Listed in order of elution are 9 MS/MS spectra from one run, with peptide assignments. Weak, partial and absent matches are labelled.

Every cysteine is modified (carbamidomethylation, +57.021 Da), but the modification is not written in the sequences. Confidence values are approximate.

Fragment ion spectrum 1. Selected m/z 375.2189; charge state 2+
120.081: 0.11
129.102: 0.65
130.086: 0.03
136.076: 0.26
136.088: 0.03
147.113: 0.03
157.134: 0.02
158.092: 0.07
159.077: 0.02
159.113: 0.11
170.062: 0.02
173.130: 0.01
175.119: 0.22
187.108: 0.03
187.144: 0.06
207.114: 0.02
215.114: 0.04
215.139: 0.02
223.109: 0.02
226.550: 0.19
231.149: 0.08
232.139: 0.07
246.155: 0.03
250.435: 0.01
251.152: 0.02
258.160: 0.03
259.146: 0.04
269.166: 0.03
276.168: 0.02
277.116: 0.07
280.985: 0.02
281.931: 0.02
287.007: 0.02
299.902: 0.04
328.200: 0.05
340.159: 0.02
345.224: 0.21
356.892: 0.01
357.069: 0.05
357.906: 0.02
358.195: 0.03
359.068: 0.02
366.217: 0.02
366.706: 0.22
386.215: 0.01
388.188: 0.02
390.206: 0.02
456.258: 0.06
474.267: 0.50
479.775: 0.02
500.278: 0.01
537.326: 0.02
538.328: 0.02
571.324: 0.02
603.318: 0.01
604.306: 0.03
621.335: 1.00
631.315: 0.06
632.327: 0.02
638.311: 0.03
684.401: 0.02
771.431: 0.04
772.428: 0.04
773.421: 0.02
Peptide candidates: no reliable match

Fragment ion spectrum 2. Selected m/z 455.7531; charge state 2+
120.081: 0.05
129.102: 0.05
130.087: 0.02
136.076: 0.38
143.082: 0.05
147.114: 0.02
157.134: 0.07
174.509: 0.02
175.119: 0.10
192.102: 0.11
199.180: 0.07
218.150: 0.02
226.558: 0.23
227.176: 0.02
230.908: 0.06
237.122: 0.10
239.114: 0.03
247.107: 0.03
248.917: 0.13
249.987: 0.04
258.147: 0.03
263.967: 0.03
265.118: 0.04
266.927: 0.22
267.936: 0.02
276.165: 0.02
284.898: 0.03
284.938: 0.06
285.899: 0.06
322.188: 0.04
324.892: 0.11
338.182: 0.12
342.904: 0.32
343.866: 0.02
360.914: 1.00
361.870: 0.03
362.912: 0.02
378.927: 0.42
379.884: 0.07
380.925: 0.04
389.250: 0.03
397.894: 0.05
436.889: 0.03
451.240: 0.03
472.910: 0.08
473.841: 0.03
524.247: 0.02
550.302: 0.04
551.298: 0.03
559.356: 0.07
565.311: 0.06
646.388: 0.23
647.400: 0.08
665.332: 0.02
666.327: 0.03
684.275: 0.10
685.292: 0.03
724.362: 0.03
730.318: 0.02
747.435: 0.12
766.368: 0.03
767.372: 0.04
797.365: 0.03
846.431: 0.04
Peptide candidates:
1) YTSGLITR - 90%
Bonds covered: 6 of 7
Protein match: Fatty acid synthase subunit alpha (FOMPIDRAFT_96274, S8EEG1)
Order not shown by the fragments: G4-L5
Matched peaks: imm Y at 136.076; y6 at 646.388; y7 at 747.435; y1 at 175.119; a2 at 237.122; y5 at 559.356; b2 at 265.118; y3 at 389.250; int SGL at 258.147; b2-H2O at 247.107; y2 at 276.165

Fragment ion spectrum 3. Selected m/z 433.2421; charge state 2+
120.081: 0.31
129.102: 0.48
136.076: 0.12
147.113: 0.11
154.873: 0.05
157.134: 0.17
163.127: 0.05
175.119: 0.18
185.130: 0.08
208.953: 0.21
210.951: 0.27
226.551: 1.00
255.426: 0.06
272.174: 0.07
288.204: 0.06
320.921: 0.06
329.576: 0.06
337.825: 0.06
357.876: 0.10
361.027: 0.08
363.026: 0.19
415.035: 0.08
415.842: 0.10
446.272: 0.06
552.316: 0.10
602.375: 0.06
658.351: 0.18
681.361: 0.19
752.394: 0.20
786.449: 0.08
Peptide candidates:
1) LAETYLR - 90%
Bonds covered: 5 of 6
Protein match: CNH domain-containing protein (DAEQUDRAFT_722252, A0A165T9Z3)
Order not shown by the fragments: T4-Y5
Matched peaks: y6 at 752.394; y5 at 681.361; y1 at 175.119; a2 at 157.134; imm Y at 136.076; y4 at 552.316; b2 at 185.130; y2 at 288.204

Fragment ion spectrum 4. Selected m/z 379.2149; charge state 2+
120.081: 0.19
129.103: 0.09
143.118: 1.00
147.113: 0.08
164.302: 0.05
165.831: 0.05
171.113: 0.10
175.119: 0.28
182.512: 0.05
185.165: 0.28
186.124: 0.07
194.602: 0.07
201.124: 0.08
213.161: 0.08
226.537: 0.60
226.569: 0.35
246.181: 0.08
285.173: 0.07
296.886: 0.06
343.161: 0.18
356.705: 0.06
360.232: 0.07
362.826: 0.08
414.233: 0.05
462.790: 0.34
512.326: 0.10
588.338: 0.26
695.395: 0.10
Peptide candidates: no peptide assigned

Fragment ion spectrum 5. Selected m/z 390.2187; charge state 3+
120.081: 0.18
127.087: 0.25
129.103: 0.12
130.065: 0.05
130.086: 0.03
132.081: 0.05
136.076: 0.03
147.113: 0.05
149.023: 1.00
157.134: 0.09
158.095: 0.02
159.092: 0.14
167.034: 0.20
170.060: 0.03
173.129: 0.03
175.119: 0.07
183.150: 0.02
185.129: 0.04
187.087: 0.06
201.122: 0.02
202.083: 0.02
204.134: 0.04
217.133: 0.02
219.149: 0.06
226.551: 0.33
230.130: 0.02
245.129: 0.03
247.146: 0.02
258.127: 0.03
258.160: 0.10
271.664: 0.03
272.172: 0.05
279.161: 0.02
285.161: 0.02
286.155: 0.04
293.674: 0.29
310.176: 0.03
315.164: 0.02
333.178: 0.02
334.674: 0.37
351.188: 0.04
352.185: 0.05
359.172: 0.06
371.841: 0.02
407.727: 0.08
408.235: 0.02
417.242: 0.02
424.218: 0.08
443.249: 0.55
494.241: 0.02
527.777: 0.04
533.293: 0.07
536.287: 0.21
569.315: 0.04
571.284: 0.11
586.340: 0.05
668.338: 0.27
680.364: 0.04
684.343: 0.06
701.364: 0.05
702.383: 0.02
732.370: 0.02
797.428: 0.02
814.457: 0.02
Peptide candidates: none found

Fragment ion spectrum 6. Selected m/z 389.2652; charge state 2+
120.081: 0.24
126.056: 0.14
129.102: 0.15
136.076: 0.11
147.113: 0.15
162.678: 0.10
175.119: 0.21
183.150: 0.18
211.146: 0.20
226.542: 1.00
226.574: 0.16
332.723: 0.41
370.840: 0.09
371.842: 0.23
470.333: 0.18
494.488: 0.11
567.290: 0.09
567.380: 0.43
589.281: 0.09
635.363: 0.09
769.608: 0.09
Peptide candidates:
1) LPPPLIK - 85%
Bonds covered: 4 of 6
Order not shown by the fragments: P4-I6
Matched peaks: y5 at 567.380; y6(2+) at 332.723; b2 at 211.146; y4 at 470.333; a2 at 183.150; y1 at 147.113; y1-H2O at 129.102

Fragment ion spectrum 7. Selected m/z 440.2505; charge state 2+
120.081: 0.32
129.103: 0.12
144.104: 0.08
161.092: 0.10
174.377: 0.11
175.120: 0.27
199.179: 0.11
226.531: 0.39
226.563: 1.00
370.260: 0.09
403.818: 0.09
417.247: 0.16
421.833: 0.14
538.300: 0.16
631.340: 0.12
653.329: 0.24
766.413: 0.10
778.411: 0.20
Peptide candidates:
1) LLDSIYR - 90%
Bonds covered: 4 of 6
Order not shown by the fragments: S4-Y6
Matched peaks: y1 at 175.120; y5 at 653.329; y4 at 538.300; a2 at 199.179; y6 at 766.413

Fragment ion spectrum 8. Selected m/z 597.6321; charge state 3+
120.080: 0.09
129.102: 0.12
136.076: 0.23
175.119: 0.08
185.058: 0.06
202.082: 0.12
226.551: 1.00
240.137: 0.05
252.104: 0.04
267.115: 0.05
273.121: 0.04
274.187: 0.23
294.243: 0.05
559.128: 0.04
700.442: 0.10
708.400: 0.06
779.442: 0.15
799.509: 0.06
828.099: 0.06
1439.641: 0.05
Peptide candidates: none found

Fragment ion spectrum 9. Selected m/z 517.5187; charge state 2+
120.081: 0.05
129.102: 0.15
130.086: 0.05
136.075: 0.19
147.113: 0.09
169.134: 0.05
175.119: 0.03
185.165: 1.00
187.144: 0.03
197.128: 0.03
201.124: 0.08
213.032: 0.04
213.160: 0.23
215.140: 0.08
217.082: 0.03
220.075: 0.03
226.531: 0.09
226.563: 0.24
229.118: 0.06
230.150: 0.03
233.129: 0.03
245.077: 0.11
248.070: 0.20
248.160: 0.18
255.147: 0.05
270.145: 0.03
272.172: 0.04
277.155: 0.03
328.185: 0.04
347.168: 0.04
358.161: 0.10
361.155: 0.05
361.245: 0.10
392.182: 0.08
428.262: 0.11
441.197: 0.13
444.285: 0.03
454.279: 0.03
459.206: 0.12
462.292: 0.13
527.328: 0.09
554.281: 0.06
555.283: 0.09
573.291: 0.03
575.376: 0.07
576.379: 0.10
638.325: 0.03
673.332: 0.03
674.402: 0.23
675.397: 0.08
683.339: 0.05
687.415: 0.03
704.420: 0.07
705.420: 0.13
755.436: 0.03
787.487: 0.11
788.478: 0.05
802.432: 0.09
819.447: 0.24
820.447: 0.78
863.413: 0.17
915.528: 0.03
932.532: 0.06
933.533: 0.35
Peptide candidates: unknown
Several fragments fit a peptide of similar m/z: VLDELTLTK, charge 2, m/z 516.30; its peaks: y1 at 147.113; b2 at 213.160; y2 at 248.160; b3 at 328.185; y3 at 361.245; y4 at 462.292; y5 at 575.376; y6 at 704.420; y7 at 819.447; y8 at 932.532

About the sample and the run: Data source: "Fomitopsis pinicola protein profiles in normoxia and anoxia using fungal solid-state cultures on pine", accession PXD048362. In terms of species, the sample is from Fomitopsis pinicola. Proteins run briefly into SDS-PAGE, excised as a single band, trypsin digested; peptides analysed by LC-MS/MS on an Orbitrap (Q-Exactive HF / Exploris 480). Cleavage enzyme: trypsin. Spectra from Orbitrap Exploris 480.